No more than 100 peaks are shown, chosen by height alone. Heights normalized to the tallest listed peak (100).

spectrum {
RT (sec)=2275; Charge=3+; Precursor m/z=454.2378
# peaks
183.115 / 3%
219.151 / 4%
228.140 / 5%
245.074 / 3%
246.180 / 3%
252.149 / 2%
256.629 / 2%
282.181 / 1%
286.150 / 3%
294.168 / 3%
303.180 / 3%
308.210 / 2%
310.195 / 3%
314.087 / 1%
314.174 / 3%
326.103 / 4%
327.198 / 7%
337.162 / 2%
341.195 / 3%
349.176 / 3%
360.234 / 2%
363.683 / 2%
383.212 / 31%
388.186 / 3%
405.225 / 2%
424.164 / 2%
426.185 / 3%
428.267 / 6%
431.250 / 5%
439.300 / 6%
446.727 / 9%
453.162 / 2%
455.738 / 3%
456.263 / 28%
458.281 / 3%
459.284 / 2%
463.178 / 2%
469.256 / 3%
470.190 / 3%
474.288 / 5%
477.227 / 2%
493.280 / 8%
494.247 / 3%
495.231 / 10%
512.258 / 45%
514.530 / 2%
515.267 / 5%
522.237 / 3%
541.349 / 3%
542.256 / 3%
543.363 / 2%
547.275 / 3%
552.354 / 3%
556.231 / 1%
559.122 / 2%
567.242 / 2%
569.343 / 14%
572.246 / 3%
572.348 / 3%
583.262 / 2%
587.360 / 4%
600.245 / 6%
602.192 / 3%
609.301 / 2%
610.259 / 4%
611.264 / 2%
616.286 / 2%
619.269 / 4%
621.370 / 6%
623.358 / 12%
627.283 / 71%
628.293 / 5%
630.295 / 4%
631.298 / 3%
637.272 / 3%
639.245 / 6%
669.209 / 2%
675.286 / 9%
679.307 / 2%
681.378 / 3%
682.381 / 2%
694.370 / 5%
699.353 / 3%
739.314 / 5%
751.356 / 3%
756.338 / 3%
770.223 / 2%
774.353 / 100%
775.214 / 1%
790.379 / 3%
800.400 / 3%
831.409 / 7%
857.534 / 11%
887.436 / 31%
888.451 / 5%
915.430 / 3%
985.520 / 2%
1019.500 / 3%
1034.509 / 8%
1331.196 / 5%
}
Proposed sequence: QVVFIFDEAHR [99%]
Precursor error: -1.4 ppm; Bonds covered: 6 of 10; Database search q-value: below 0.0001; From protein: Type I restriction enzyme endonuclease subunit (Fjoh_4396, A5FBL4); Protein positions: 407-417; Organism: Flavobacterium johnsoniae; Measured neutral mass: 1359.692 Da; Order not fixed by the main ion series: Q1-V3, A9-R11
Fragment matches: 383.21 y3, 512.26 y4, 256.63 y4++, 627.28 y5, 774.35 y6, 887.44 y7, 1034.51 y8, 327.20 b3, 587.36 b5, 294.17 y2-H2O, 494.25 y4-H2O, 495.23 y4-NH3, 610.26 y5-NH3, 756.34 y6-H2O, 456.26 b4-H2O, 569.34 b5-H2O, 611.26 y5-NH3 iso1

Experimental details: Species of origin: Flavobacterium johnsoniae. The protein sample was treated with trypsin for digestion. Instrument | timsTOF Pro.